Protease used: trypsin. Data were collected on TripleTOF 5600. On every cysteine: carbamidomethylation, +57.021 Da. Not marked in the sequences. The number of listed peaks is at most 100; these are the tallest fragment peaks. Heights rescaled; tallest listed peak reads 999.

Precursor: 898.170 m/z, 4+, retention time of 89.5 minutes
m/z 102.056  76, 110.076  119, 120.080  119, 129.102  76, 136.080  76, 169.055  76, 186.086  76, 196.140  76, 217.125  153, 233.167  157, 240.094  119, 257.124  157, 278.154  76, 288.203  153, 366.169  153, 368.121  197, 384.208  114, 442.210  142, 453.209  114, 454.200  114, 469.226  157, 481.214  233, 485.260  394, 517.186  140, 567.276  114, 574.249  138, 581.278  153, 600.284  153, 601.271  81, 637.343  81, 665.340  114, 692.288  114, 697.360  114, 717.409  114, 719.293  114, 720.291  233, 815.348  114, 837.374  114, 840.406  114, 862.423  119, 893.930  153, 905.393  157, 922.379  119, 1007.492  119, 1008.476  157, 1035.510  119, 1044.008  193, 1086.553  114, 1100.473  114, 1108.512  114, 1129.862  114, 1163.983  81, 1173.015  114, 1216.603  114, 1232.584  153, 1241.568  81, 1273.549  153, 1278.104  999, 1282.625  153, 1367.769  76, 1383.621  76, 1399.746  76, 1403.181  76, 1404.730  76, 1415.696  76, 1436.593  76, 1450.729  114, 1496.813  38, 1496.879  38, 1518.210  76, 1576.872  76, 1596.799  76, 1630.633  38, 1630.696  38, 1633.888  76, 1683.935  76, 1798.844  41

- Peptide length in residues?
  A total of 29 residues.

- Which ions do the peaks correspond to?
  102.06 = Imm-E; 120.08 = Imm-F; 186.09 = b2; 368.12 = int DDH; 442.21 = b4; 481.21 = y7-18^2; 485.26 = y3; 600.28 = y4; 837.37 = y12^2; 893.93 = y13^2; 905.39 = b8-17; 1007.49 = a9; 1008.48 = y15^2; 1035.51 = b9; 1044.01 = y16^2; 1108.51 = y17^2; 1173.02 = y18^2; 1232.58 = b21^2; 1278.10 = y20^2; 1403.18 = y22^2; 1518.21 = y24^2

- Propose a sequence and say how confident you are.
  - GQQQIDDHIPLEEATQIERDFFQNHDYFR, confident